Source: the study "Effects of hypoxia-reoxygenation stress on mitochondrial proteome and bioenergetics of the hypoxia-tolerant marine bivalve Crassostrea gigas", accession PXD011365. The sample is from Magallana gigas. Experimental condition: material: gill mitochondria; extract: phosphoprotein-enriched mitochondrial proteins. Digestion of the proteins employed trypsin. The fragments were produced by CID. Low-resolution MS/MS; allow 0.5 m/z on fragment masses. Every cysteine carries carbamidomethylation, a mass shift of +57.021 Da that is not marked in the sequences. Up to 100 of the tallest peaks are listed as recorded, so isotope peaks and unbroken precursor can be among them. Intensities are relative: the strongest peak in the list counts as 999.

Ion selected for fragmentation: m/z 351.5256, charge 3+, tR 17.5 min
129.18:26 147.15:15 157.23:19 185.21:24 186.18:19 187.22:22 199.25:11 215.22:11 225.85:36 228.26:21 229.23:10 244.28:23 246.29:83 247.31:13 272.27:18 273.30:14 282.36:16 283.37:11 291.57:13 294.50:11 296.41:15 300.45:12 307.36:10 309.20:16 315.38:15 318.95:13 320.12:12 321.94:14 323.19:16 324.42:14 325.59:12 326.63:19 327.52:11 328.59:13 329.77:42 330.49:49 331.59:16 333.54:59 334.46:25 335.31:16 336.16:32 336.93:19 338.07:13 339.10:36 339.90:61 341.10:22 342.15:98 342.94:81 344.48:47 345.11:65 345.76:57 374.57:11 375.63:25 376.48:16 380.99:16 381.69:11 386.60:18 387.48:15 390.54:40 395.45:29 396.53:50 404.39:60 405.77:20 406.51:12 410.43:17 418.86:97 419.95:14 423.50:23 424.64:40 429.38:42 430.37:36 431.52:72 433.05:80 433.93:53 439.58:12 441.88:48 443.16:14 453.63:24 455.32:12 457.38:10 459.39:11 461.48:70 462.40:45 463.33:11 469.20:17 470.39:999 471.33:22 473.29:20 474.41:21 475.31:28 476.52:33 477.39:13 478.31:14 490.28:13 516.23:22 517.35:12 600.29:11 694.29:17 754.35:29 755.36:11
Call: LGKYESEVK
How sure: secure, 99%
Elemental formula: C47H77N11O16
Mass error: -0.0 ppm
Matched intensity: 37%
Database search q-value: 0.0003
Measured neutral mass: 1051.555 Da
Residues whose order the peaks leave open: Y4-S6, V8-K9
Assigned peaks: 246.29 -> y2; 339.90 -> b6 2+; 404.39 -> b7 2+; 433.05 -> y7-H2O 2+; 441.88 -> y7 2+; 470.39 -> y8 2+; 754.35 -> y6; 755.36 -> y6 isotope